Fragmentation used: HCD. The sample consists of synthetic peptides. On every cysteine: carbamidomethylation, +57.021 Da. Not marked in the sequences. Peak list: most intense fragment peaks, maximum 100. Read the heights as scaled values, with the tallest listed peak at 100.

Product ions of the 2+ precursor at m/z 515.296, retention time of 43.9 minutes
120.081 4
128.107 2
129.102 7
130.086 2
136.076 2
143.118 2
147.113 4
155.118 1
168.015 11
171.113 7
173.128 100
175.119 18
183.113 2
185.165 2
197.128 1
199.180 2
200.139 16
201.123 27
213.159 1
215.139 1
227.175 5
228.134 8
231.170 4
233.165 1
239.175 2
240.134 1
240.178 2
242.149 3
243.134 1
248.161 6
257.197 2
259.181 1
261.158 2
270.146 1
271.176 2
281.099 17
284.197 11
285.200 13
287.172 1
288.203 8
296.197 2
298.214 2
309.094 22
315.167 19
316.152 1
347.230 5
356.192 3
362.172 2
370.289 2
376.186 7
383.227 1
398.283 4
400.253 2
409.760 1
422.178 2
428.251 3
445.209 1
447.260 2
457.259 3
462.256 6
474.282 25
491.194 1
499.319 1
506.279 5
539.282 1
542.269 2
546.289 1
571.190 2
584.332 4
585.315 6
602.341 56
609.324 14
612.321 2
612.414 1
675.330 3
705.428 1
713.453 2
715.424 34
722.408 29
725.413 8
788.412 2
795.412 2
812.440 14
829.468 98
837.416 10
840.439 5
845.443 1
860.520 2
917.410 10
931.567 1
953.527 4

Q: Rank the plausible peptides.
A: SLNIQWLR (0.99)

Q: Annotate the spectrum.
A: a2 173.128, y6 829.468, y4 602.341, y5 715.424, b2 201.123, y3 474.282, b3 315.167, y1 175.119, int(LN-CO) 200.139, y6-NH3 812.440, int(LN) 228.134, y2 288.203, y4-NH3 585.315, y4-H2O 584.332, b4 428.251, y3-NH3 457.259, int(NIQ) 356.192, int(IQ) 242.149, y2-NH3 271.176, b2-H2O 183.113, a4 400.253, int(NIQW) 542.269, a3 287.172, b5-NH3 539.282

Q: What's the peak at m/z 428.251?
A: The signal at m/z 428.251 is annotated b4: the first 4 residues (SLNI), charge 1+.